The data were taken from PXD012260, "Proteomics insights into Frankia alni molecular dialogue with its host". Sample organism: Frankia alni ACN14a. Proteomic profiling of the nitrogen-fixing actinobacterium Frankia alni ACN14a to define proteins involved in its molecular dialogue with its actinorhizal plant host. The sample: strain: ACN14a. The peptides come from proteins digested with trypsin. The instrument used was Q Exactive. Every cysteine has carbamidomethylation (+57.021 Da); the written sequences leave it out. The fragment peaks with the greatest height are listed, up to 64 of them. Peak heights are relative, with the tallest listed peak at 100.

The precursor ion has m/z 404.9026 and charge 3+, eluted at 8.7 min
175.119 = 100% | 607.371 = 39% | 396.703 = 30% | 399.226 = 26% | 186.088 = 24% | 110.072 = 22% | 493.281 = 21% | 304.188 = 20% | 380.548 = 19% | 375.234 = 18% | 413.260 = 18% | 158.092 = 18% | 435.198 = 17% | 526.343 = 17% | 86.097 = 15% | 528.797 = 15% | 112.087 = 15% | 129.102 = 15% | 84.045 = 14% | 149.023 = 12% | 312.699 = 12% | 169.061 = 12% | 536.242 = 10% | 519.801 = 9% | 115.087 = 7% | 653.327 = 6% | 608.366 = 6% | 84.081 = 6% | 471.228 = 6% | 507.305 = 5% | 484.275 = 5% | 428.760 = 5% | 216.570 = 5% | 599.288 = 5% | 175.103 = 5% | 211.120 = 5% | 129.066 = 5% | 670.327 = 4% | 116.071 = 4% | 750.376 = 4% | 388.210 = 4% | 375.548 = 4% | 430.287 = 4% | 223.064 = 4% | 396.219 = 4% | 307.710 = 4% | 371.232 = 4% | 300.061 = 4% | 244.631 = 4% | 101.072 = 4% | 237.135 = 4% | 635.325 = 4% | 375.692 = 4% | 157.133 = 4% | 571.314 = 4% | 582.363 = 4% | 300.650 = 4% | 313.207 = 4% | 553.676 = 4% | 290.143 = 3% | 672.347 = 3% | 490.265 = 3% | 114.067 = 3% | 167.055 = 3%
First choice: ARENQALVRR 99%
Modifications: none
Theoretical neutral mass: 1211.6847 Da
Precursor mass error: +1.0 ppm
Intensity explained: 42%
Bond coverage: 7 of 9
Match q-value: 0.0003
Protein: NERD domain-containing protein (FRAAL6637, Q0RBC6)
Species: Frankia alni
Measured neutral mass: 1211.686 Da
Order not fixed by the main ion series: A1-R2, V8-R9
Assigned peaks: y1 = 175.119, y3 = 430.287, y5(2+) = 307.710, y7(2+) = 428.760, y8(2+) = 493.281, b4 = 471.228, b5 = 599.288, b6 = 670.327, b9(2+) = 519.801, y1-17 = 158.092, y3-17 = 413.260, y4-17 = 526.343, y8-18(2+) = 484.275, b2-17 = 211.120, precursor-17(3+) = 399.226, E-18 immonium = 84.045, L/I immonium = 86.097, Q immonium = 101.072, R-17 immonium = 112.087